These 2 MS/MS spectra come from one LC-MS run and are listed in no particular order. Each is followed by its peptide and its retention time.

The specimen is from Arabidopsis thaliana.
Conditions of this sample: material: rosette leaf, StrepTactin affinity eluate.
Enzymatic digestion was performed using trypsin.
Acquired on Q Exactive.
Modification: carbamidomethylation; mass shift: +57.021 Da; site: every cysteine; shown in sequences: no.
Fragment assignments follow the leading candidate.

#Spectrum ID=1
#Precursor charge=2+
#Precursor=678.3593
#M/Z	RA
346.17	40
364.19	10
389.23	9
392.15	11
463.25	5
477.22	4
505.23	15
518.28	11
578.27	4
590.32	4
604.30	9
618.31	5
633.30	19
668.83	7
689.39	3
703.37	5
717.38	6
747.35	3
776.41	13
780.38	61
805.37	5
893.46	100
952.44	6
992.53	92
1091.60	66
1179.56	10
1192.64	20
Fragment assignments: 389.23 is y3 +IEK, 518.28 is y4 +E, 633.30 is y5 +D, 780.38 is y6 +F, 893.46 is y7 +L, 992.53 is y8 +V, 1091.60 is y9 +V, 1192.64 is y10 +T, 463.25 is b4, 346.17 is b3-H2O, 505.23 is internal LFDE
Proposed peptides:
  YTVVLFDEIEK - almost certain
Eluted at 39.2 min

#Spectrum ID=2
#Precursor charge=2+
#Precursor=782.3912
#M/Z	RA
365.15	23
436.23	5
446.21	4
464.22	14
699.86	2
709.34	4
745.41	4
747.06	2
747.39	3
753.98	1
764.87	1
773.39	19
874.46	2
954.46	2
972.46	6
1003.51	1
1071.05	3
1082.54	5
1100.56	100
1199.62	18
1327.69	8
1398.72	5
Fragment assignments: 745.41 is y6, 874.46 is y7 +E, 1003.51 is y8 +E, 1100.56 is y9 +P, 1199.62 is y10 +V, 1327.69 is y11 +Q, 1398.72 is y12 +A, 699.86 is y12²⁺, 365.15 is b3 +[Formyl]-HAQ, 464.22 is b4 +V, 709.34 is b12²⁺, 1082.54 is y9-H2O, 446.21 is b4-H2O, 436.23 is a4, 773.39 is prec-H2O²⁺
Proposed peptides:
  [Formyl]-HAQVPEEARELEK - highly likely
Eluted at 23.6 min